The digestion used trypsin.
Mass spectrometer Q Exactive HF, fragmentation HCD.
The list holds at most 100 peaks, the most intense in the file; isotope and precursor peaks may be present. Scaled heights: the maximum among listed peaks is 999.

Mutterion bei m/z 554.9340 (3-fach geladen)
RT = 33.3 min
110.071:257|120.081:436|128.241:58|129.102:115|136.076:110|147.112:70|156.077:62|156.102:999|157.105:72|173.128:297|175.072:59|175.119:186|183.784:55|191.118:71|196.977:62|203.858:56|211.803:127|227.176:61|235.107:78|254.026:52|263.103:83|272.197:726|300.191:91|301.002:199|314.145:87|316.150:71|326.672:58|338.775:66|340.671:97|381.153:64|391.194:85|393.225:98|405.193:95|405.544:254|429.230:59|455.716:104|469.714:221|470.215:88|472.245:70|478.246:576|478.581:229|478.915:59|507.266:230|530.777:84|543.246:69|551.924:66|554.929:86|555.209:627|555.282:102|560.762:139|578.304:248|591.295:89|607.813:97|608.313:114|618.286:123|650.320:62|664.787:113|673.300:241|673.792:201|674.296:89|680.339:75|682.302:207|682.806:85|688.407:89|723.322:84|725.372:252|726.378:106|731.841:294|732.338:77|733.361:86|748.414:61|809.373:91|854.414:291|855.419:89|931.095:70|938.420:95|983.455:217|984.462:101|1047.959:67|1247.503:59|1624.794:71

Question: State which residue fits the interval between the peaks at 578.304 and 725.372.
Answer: Between the peaks lies a gap of 147.068, matching phenylalanine (F), for which the residue mass is 147.068.

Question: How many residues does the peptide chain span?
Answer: 13 residues.

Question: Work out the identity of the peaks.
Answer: y1 +R at 175.12; y3 +AF at 393.23; y4 +N at 507.27; y5 +A at 578.30; y6 +F at 725.37; y7 +E at 854.41; y8 +E at 983.46; y9^2+ +H at 560.76; y11^2+ +EN at 682.30; y12^2+ +V at 731.84; b2 +K[+72.0211]V at 300.19; b3 +E at 429.23; b5 +NH at 680.34; b5^2+ at 340.67; b6 +E at 809.37; b6^2+ at 405.19; b7 +E at 938.42; b7^2+ at 469.71; b8^2+ +F at 543.25; y11-H2O^2+ at 673.30; y11-NH3^2+ at 673.79; y12-NH3^2+ at 723.32; a1 at 173.13; a2 at 272.20; p^3+ at 554.93; int ENH at 381.15; imm H at 110.07; imm F at 120.08; b7^2+ 13C at 470.22; y11-NH3^2+ 13C at 674.30; y11^2+ 13C at 682.81; y6 13C at 726.38; y12^2+ 13C at 732.34; y7 13C at 855.42; y8 13C at 984.46

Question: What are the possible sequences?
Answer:
#1 K[+72.0211]VENHEEFANAFR - probable

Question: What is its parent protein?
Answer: Acetyl-CoA carboxylase isoform X1 (LOC113213728, A0A6J1T6Z1, Frankliniella occidentalis), residues 306 to 318.

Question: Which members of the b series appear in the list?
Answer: b2, b3, b5, b6, b7 and b8.